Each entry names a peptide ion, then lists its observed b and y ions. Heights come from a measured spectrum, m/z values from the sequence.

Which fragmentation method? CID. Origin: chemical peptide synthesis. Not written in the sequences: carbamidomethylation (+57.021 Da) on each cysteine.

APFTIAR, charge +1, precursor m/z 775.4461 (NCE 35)
[246.1561]=10 "y2"
[316.1656]=18 "b3"
[359.2401]=15 "y3"
[417.2133]=49 "b4"
[460.2878]=55 "y4"
[530.2973]=70 "b5"
[601.3344]=42 "b6"
[607.3562]=100 "y5"
[704.4090]=23 "y6"

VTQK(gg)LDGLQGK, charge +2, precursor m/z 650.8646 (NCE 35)
[201.1234]=4 "b2"
[204.1343]=22 "y2"
[329.1819]=1 "b3"
[332.1928]=24 "y3"
[445.2769]=8 "y4"
[485.2718]=9 "b8^2+"
[486.7773]=4 "y8^2+"
[502.2984]=99 "y5"
[549.3011]=3 "b9^2+"
[550.8066]=94 "y9^2+"
[571.3198]=41 "b4"
[577.8118]=2 "b10^2+"
[601.3304]=90 "y10^2+"
[617.3253]=97 "y6"
[684.4039]=44 "b5"
[730.4094]=100 "y7"
[799.4308]=63 "b6"
[856.4523]=6 "b7"
[969.5364]=38 "b8"
[972.5472]=57 "y8"
[1097.5950]=46 "b9"
[1100.6058]=15 "y9"
[1154.6165]=8 "b10"

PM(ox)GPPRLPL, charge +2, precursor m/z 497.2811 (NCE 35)
[229.1547]=18 "y2"
[245.0954]=30 "b2"
[302.1169]=7 "b3"
[326.6654]=5 "b6^2+"
[342.2387]=3 "y3"
[346.7263]=7 "y6^2+"
[375.2371]=7 "y7^2+"
[383.2074]=8 "b7^2+"
[399.1697]=2 "b4"
[431.7338]=25 "b8^2+"
[448.7548]=16 "y8^2+"
[595.3926]=6 "y5"
[652.3235]=4 "b6"
[692.4454]=20 "y6"
[749.4669]=100 "y7"
[765.4076]=19 "b7"
[862.4604]=3 "b8"
[896.5023]=7 "y8"

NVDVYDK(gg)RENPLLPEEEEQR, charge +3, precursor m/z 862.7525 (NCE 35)
[303.1775]=2 "y2"
[329.1456]=6 "b3"
[428.2140]=6 "b4"
[458.7040]=5 "y7^2+"
[515.2460]=1 "y8^2+"
[561.2627]=2 "y4"
[591.2773]=2 "b5"
[617.2966]=1 "b9^2+"
[620.3144]=7 "y10^2+"
[674.3180]=3 "b10^2+"
[690.3053]=5 "y5"
[706.3043]=3 "b6"
[722.8444]=2 "b11^2+"
[779.3864]=16 "b12^2+"
[819.3479]=7 "y6"
[819.9077]=7 "y13^2+"
[835.9285]=43 "b13^2+"
[916.4007]=100 "y7"
[940.9767]=7 "y14^2+"
[948.4421]=2 "b7"
[998.4902]=9 "y15^2+"
[1013.4974]=1 "b16^2+"
[1029.4847]=18 "y8"
[1080.0219]=12 "y16^2+"
[1129.5560]=11 "y17^2+"
[1142.5688]=4 "y9"
[1187.0695]=15 "y18^2+"
[1233.5858]=1 "b9"
[1239.6216]=6 "y10"
[1347.6288]=5 "b10"
[1670.8496]=2 "b13"